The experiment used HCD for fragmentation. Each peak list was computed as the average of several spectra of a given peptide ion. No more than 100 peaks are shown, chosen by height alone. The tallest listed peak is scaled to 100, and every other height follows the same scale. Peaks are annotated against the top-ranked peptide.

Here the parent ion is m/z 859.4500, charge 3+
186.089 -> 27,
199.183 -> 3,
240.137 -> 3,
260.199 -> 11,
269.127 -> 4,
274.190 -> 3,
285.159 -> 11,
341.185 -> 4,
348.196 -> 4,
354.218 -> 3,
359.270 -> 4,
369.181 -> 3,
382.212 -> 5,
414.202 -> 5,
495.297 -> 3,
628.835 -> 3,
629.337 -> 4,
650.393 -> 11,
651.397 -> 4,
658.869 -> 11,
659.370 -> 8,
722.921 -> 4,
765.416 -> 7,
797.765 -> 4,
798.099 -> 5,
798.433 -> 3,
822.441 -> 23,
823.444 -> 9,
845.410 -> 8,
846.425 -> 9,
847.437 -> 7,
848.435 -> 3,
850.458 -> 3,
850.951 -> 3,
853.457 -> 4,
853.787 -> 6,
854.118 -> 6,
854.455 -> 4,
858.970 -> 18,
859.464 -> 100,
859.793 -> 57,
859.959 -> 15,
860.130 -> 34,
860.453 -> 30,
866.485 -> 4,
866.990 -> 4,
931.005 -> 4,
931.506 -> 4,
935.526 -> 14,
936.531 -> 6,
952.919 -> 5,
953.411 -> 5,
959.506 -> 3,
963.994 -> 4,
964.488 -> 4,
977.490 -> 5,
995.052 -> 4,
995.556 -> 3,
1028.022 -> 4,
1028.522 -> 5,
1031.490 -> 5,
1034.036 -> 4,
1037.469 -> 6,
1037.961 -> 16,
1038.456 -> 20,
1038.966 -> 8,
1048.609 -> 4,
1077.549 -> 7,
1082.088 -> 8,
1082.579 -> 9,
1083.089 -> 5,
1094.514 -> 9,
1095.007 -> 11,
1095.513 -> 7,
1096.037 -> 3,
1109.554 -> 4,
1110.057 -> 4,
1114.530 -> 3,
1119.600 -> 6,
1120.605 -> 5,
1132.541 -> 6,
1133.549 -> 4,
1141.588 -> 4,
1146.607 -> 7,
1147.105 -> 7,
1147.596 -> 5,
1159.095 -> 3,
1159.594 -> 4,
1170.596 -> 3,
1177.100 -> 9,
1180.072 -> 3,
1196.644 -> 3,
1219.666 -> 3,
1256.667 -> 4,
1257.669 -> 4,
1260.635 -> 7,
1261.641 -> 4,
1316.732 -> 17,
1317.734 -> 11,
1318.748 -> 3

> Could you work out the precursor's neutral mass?
2575.328 Da. Working: subtract the proton mass 1.00728 from the m/z, then multiply by 3.

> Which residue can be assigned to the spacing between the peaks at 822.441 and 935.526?
The residue matching the gap of 113.085 is leucine or isoleucine (L/I), residue mass 113.084.

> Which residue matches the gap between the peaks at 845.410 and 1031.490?
Gap 186.080: tryptophan (W), residue mass 186.079.

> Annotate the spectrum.
859.464 parent 3+; 859.793 parent 3+ isotope; 860.130 parent 3+ 2nd isotope; 860.453 parent 3+ 3rd isotope; 186.089 b(2); 822.441 y(8); 1316.732 y(13); 935.526 y(9); 650.393 y(6); 285.159 b(3); 260.199 y(2); 1317.734 y(13) isotope; 658.869 y(13) 2+; 1082.579 y(20) 2+ isotope; 823.444 y(8) isotope; 846.425 b(8) isotope; 845.410 b(8); 1082.088 y(20) 2+; 659.370 y(13) 2+ isotope; 1147.105 y(21) 2+ isotope; 1260.635 b(11); 1146.607 y(21) 2+; 847.437 b(8) 2nd isotope; 765.416 y(7); 853.787 parent-H2O 3+ isotope; 1132.541 b(10); 936.531 y(9) isotope; 854.118 parent-H2O 3+ 2nd isotope; 414.202 b(4); 1031.490 b(9); 382.212 int. PGNL; 1147.596 y(21) 2+ 2nd isotope; 798.099 y(22) 3+ isotope; 1028.522 b(20) 2+ isotope; 1083.089 y(20) 2+ 2nd isotope; 1110.057 b(21) 2+ isotope; 853.457 parent-H2O 3+; 1159.594 b(22) 2+ isotope; 797.765 y(22) 3+; 931.005 y(17) 2+; 964.488 b(18) 2+ isotope; 1109.554 b(21) 2+; 269.127 int. PGN; 866.485 y(16) 2+; 1028.022 b(20) 2+; 1261.641 b(11) isotope; 722.921 y(14) 2+; 931.506 y(17) 2+ isotope; 854.455 parent-H2O 3+ 3rd isotope; 1133.549 b(10) isotope; 359.270 y(3); 963.994 b(18) 2+; 1048.609 y(10); 866.990 y(16) 2+ isotope; 651.397 y(6) isotope; 995.052 y(18) 2+; 1114.530 b(10)-H2O; 1318.748 y(13) 2nd isotope; 1159.095 b(22) 2+; 798.433 y(22) 3+ 2nd isotope; 1219.666 y(12); 495.297 int. PGNLI; 995.556 y(18) 2+ isotope; 848.435 b(8) 3rd isotope

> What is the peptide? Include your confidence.
ANVESSKEWTKPGNLIGN[+0.9840]GAYVLK (confidence 0.99)